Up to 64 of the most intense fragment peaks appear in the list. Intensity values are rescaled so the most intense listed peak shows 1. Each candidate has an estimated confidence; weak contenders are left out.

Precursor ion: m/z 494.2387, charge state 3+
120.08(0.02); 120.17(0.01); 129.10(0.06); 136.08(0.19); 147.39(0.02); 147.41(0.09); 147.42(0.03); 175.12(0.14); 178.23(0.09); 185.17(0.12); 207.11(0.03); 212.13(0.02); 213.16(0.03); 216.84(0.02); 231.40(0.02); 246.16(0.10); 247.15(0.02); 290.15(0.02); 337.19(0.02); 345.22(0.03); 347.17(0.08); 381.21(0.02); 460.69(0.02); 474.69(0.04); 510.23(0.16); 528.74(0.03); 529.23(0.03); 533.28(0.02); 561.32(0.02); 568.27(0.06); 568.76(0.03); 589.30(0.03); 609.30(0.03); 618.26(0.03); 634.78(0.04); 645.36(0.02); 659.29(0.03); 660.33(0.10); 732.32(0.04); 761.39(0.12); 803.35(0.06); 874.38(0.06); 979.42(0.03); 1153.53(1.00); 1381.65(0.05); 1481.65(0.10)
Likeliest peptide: VLDPPEGAAVYGDR plus a sodium ion in place of a proton (+21.982 Da), site not determined, good, 90%
Species: Trichoplusia ni; Neutral mass: 1479.694 Da
Matched peaks:
mz,ion
136.08,imm. Y
175.12,y1
185.17,a2
213.16,b2
290.15,y2
347.17,y3
510.23,y4
528.74,y10(2+)
568.27,y11-18(2+)
568.76,y11-17(2+)
609.30,y5
634.78,y12(2+)
1153.53,y11
1381.65,y13

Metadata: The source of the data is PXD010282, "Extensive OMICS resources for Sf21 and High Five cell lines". Species listed for the study: Spodoptera frugiperda and Trichoplusia ni. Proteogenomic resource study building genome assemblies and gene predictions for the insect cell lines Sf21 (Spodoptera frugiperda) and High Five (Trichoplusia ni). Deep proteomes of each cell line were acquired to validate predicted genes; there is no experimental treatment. Experimental condition: strain: High Five; material: cells; extract: tryptic peptides, high pH reversed-phase prefractionated; method: MaxQuant Andromeda peak list, HCD FTMS. Cleaved with trypsin. The peak lists were processed by MaxQuant, which moves fragments of known charge to their 1+ m/z.